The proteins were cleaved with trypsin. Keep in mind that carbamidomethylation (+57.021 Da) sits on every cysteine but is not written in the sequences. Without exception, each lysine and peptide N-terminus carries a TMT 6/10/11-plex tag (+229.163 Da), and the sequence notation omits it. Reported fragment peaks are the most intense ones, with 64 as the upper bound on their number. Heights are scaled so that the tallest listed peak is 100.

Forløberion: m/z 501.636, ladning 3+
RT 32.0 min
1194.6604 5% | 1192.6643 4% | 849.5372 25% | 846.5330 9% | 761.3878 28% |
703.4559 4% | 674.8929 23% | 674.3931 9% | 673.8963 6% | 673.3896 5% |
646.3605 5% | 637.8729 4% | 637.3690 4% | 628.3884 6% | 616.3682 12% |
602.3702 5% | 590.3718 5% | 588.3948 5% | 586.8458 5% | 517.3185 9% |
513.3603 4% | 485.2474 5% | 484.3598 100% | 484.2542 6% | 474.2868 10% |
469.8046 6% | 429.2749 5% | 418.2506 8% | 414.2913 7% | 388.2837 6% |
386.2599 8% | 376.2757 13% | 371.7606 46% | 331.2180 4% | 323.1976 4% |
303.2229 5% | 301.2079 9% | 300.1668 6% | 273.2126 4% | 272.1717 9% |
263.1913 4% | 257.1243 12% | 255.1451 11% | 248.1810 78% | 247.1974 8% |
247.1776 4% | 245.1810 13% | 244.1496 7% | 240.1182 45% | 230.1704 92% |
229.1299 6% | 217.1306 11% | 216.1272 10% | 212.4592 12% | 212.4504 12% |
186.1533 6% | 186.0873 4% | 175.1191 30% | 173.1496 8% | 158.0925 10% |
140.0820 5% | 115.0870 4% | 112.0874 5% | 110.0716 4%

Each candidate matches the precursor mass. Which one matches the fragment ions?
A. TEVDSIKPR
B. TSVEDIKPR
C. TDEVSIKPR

B = TSVEDIKPR. How many b and y ions match? 7 for A, 11 for B and 7 for C.

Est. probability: 0.99
Annotated peaks:
imm(R-17): 112.09
y_1-17: 158.09
y_1: 175.12
cleaved tag: 230.17
y_2-17: 255.15
y_2: 272.17
a_1: 303.22
b_1: 331.22
y_4(2+): 371.76
b_2: 418.25
y_5(2+): 429.27
b_3: 517.32
y_8(2+): 586.85
b_7(2+): 616.37
b_4: 646.36
b_5: 761.39